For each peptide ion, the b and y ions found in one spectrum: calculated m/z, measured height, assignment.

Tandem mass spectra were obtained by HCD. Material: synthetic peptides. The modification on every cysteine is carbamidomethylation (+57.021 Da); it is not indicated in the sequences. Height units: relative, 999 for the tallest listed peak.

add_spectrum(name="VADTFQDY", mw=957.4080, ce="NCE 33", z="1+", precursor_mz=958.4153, mz=[171.113,182.081,286.140,297.108,387.187,425.167,534.256,572.235,662.314,777.341], y=[470,739,739,110,999,370,350,130,120,140], ion=["b2","y1","b3","y2","b4","y3","b5","y4","b6","b7"])

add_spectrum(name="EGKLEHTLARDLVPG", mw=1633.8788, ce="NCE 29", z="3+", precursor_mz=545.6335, mz=[173.092,187.071,347.680,428.250,557.293,625.828,682.370,694.352,724.915,727.410,731.904,840.494], y=[999,10,10,10,10,80,310,10,20,30,689,30], ion=["y2","b2","b6^2","b4","b5","b11^2","b12^2","b6","y13^2","y7","b13^2","y8"])

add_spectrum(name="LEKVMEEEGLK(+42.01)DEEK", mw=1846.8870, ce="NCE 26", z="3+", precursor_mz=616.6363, mz=[147.113,243.134,276.155,345.669,365.694,371.229,402.211,405.198,430.215,430.722,470.297,494.736,495.243,520.225,523.247,601.338,690.330,730.380,803.387,859.423,860.436,867.909,988.466,989.479,1045.487,1118.521,1158.571], y=[130,210,100,140,20,30,110,70,130,310,90,180,130,450,100,100,999,270,669,320,919,320,140,260,220,70,60], ion=["y1","b2","y2","y5^2","b6^2","b3","y6^2","y3","b7^2","y7^2","b4","b8^2","y8^2","y4","b9^2","b5","y5","b6","y13^2","b7","y7","y14^2","b8","y8","b9","y9","b10"])

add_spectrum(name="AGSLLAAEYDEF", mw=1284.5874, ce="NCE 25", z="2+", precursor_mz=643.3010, mz=[166.086,216.098,295.129,329.182,410.156,442.266,513.303,573.219,584.340,702.262,713.383,773.299,844.336,876.446,957.420,991.473,1120.516], y=[999,60,120,140,80,180,270,150,230,110,140,120,70,40,60,200,160], ion=["y1","b3","y2","b4","y3","b5","b6","y4","b7","y5","b8","y6","y7","b9","y8","b10","b11"])

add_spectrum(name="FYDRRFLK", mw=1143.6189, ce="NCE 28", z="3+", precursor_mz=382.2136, mz=[147.113,260.197,282.187,369.688,407.265,443.222,499.764,582.267], y=[230,27,81,999,27,621,486,189], ion=["y1","y2","y4^2","b5^2","y3","b6^2","b7^2","b4"])

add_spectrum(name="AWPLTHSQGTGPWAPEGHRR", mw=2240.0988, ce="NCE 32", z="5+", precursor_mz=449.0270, mz=[175.119,251.137,258.124,263.154,327.675,355.176,369.193,376.202,411.720,504.760,525.300,553.286,558.273,581.797,632.321,660.831,724.861,751.396,768.377], y=[300,60,440,200,60,20,200,999,669,669,80,320,60,340,120,230,50,120,170], ion=["y1","y6^3","b2","y4^2","y5^2","b3","y9^3","y6^2","y7^2","y8^2","y4","y9^2","y15^3","y10^2","y11^2","y12^2","y13^2","y6","y14^2"])

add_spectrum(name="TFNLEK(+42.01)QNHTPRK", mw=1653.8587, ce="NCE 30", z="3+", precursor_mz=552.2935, mz=[147.113,249.123,363.166,400.267,440.741,476.250,501.314,525.794,590.315,646.857,703.879,752.416,777.413,880.475,1050.580,1179.623], y=[40,190,70,120,20,10,80,140,240,280,999,40,70,30,20,20], ion=["y1","b2","b3","y3","y7^2","b4","y4","y8^2","y9^2","y10^2","y11^2","y6","y12^2","y7","y8","y9"])

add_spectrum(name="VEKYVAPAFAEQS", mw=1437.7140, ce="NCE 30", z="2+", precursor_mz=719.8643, mz=[106.050,229.118,234.108,357.213,363.151,394.221,429.740,434.188,503.274,520.277,538.792,581.257,603.314,619.345,667.343,690.382,749.346,787.435,820.384,858.472,1005.540,1076.578,1205.620,1210.610], y=[50,210,739,210,160,50,120,110,340,480,160,140,60,619,50,999,879,70,440,509,450,310,320,90], ion=["y1","b2","y2","b3","y3","b7^2","b8^2","y4","b9^2","b4","b10^2","y5","b11^2","b5","b12^2","b6","y7","b7","y8","b8","b9","b10","b11","y11"])